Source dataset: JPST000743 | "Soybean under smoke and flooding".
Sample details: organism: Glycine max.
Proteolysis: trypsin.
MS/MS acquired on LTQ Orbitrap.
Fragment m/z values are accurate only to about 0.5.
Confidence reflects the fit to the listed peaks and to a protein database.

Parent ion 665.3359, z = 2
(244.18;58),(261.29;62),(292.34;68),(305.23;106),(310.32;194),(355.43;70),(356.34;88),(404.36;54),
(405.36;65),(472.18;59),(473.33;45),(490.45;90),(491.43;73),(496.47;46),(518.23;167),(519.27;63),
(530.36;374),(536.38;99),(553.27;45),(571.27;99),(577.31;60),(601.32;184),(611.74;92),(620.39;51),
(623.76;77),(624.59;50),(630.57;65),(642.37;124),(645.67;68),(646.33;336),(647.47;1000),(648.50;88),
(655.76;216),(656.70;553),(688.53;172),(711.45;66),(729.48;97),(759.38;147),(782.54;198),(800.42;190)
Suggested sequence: TVAEAVASAPDNGK
Confidence: fairly confident, 90%
Modifications: none
Precursor mass error: +0.0 ppm
Cleavages seen: 5 of 13
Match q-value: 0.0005
Order not shown by the fragments: T1-A5, P10-K14
Assigned peaks:
ion	m/z
precursor-H2O++	656.70
y5+	530.36
b9+	800.42
y6+	601.32
y8+	759.38
b7+	642.37
b6+	571.27
b8+	729.48
b8-H2O+	711.45
b5+	472.18
a3+	244.18
b6-H2O+	553.27